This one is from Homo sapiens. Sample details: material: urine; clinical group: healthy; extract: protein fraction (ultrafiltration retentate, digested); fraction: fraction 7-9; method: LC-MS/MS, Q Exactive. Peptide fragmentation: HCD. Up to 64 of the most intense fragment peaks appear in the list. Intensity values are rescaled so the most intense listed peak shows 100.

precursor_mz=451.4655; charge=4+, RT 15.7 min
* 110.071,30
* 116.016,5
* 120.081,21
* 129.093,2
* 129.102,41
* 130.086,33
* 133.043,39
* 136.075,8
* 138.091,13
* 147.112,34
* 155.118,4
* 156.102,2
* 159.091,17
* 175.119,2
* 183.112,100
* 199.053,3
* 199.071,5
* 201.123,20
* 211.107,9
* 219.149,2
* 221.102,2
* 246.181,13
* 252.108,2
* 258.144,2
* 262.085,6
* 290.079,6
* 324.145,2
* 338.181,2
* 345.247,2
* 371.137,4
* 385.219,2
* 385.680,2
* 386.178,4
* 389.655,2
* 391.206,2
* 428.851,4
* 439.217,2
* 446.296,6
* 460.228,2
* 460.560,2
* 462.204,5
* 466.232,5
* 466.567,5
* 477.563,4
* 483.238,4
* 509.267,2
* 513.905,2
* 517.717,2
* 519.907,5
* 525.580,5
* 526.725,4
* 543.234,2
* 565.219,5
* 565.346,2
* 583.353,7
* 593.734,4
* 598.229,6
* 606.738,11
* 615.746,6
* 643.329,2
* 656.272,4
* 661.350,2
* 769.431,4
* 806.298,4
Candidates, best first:
1. EVC(cam)ENHQHWHTVVK (99%)
Chemical formula: C78H115N25O23S | Precursor mass error: +0.6 ppm | Matched intensity: 49% | Cleavages seen: 9 of 13 | Source protein: Amyloid beta precursor like protein 2 (APLP2, Q06481) | Measured neutral mass: 1801.833 Da
Assignments:
H immonium: 110.071
y1-18: 129.102
y1-17: 130.086
C(cam) immonium: 133.043
y1: 147.112
W immonium: 159.091
a2: 201.123
b2-18: 211.107
y2: 246.181
internal-HTV: 338.181
y3: 345.247
b3-18: 371.137
y6^2: 385.219
y9^3: 391.206
y4: 446.296
y8-17^2: 509.267
y12^3: 525.580
y5-18: 565.346
y5: 583.353
y10^2: 643.329
y6: 769.431